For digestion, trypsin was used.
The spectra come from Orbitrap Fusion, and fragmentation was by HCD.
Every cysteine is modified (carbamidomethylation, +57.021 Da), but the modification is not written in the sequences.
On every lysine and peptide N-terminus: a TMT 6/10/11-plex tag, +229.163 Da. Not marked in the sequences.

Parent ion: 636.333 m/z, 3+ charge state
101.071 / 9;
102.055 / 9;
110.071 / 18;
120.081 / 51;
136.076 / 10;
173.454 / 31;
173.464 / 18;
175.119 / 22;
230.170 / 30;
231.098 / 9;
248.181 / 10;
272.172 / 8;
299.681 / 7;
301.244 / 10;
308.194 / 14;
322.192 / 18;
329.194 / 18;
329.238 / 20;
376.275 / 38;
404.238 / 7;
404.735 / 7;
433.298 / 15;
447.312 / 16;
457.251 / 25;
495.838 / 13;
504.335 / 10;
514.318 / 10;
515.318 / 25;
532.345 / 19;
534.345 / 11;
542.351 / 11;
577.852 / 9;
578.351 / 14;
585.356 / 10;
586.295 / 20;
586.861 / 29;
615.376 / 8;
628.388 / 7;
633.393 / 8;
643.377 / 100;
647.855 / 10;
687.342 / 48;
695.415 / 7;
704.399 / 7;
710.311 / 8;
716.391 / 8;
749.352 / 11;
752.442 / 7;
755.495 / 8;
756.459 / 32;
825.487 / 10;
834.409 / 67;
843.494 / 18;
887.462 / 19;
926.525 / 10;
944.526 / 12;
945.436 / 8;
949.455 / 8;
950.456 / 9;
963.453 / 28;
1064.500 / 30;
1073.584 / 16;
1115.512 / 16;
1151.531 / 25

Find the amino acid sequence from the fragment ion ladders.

The 3+ precursor at m/z 636.333 corresponds to a neutral mass of 1905.977 Da.

y ladder, read from the C-terminal end, beginning with water plus a proton (19.018):
y1 175.119: +156.101 = R
y2 272.172: +97.053 = P
y3 329.194: +57.022 = G
y4 457.251: +128.057 = Q
y5 586.295: +129.044 = E
y6 687.342: +101.047 = T
y7 834.409: +147.067 = F
y8 963.453: +129.044 = E
y9 1064.500: +101.047 = T
y10 1151.531: +87.031 = S
Intact peptide (MH+) less the final y ion: 755.45 = an unresolved gap

Here is the b series, read from the N-terminus and starting from a proton (1.007):
b1 329.238: +328.231 = V with the terminal +229.16
b2 515.318: +186.080 = W
b3 643.377: +128.059 = Q
b4 756.459: +113.082 = L/I
b5 843.494: +87.035 = S
b7 1073.584: +230.090 = a gap consistent with E + T, or M + V

Match = VWQLSTEFTEQGPR, mass (calc.) = 1905.979 Da. Telling L from I takes more than these masses.

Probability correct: 99%
Peaks accounted for: 101.071: imm(Q), 102.055: imm(E), 120.081: imm(F), 175.119: y1, 230.170: whole tag, 231.098: int TE, 272.172: y2, 301.244: a1, 329.194: y3, 329.238: b1, 457.251: y4, 515.318: b2, 586.295: y5, 615.376: a3, 643.377: b3, 687.342: y6, 756.459: b4, 825.487: b5-18, 834.409: y7, 843.494: b5, 926.525: b6-18, 945.436: y8-18, 963.453: y8, 1064.500: y9, 1073.584: b7, 1151.531: y10